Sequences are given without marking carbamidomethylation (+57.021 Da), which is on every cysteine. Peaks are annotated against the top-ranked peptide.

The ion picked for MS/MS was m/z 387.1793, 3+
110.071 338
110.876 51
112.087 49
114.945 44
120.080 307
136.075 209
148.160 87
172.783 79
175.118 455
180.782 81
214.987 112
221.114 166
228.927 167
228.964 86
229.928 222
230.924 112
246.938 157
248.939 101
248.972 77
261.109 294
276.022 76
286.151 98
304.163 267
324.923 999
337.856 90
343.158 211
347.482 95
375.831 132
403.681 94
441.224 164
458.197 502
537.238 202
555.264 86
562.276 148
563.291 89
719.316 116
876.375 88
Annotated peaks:
y1 +R: 175.118
y2 +E: 304.163
y3 +H: 441.224
y3++: 221.114
y4 +N: 555.264
b2 +ER: 286.151
b4 +GD: 458.197
b6 +FN: 719.316
y5-NH3++: 343.158
imm(H): 110.071
imm(R-NH3): 112.087
imm(F): 120.080
Leading candidate: ERGDFNHER - 0.99
PTMs: none
Monoisotopic mass: 1158.5166 Da
Precursor error: -0.5 ppm
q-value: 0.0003
Observed mass: 1158.516 Da
Order not shown by the fragments: E1-R2, G3-D4

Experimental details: The peptides come from proteins digested with trypsin. Note that the instrument was Orbitrap Fusion Lumos.